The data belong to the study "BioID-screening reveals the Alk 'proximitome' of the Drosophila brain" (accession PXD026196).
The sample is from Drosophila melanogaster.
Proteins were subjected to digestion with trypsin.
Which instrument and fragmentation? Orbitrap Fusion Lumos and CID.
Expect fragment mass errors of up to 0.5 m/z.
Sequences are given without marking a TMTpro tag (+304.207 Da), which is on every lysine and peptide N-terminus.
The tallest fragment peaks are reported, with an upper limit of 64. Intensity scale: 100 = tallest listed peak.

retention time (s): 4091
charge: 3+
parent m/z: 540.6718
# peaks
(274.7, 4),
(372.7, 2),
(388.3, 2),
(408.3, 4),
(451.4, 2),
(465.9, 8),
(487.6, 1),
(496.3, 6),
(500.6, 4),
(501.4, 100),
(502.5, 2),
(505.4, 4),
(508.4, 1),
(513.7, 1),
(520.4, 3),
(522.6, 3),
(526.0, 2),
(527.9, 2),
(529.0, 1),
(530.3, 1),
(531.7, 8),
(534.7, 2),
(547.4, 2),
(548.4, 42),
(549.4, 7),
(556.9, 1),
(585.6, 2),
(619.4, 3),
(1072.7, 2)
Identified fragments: 451.4 y1 | 548.4 y2 | 274.7 y2++ | 619.4 y3 | 408.3 b6++ | 501.4 b8++ | 1072.7 b9 | 527.9 b9-H2O++ | 549.4 y2 M+1
Candidates:
* AALLAADAAPK (probable)
Modifications: only the fixed ones; Elemental formula: C61[13C]14H128N14[15N]4O20; Monoisotopic mass: 1618.9903 Da; Precursor mass error: +2.0 ppm; Bonds covered: 4 of 10; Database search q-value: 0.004; Species: Drosophila melanogaster; Observed mass: 1618.994 Da; Stretches of unproven order: A1-A6, D7-A8